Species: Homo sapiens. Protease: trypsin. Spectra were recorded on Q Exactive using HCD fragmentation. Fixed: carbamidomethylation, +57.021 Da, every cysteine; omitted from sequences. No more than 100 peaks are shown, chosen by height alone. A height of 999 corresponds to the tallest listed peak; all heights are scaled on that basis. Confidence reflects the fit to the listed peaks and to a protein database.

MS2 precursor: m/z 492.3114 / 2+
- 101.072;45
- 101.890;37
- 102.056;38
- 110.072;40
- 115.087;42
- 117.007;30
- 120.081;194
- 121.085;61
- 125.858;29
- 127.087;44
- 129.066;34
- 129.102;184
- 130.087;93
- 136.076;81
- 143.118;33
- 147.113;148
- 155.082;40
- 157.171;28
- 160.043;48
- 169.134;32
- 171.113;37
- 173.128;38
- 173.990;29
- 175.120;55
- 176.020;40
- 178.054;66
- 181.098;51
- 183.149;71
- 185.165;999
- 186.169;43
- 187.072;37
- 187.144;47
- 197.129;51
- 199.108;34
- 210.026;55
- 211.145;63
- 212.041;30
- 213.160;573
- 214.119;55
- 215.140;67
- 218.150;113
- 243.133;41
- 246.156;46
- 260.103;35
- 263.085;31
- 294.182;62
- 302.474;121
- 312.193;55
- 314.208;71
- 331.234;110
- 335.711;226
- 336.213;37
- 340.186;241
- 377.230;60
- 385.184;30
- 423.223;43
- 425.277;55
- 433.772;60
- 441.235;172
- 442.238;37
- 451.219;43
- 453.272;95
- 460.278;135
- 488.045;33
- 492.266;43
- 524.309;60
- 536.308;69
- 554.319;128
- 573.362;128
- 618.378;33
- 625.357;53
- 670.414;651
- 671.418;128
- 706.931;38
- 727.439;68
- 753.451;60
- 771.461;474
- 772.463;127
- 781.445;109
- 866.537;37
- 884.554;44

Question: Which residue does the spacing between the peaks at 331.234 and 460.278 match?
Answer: The gap equals 129.044 and corresponds to glutamate (E), which has a residue mass of 129.043.

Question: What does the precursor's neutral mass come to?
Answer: M = (m/z − 1.00728) × 2 = 982.608 Da.

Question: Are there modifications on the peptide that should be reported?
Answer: None.

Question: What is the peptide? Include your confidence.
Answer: VLTPLEIAK
Posterior probability: 0.99

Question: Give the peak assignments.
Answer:
y1 147.113
y2 218.150
y3 331.234
y4 460.278
y5 573.362
y6 670.414
y6++ 335.711
y7 771.461
y8 884.554
b2 213.160
b3 314.208
y1-H2O 129.102
y1-NH3 130.087
y7-H2O 753.451
y7-H2O++ 377.230
y8-H2O 866.537
y8-H2O++ 433.772
a2 185.165
internal TP-CO 171.113
internal TP-H2O 181.098
internal PL-CO 183.149
internal LT-CO 187.144
internal LT-H2O 197.129
internal TP 199.108
internal PL 211.145
internal LT 215.140
internal LE 243.133
internal LTP-H2O 294.182
internal LTP 312.193
internal PLE 340.186
internal LTPL 425.277
internal TPLE 441.235
internal PLEI 453.272
internal PLEIA 524.309
imm(E) 102.056
a2 isotope 186.169
y6++ isotope 336.213
internal TPLE isotope 442.238
y6 isotope 671.418
y7 isotope 772.463

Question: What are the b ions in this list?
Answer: b2 and b3.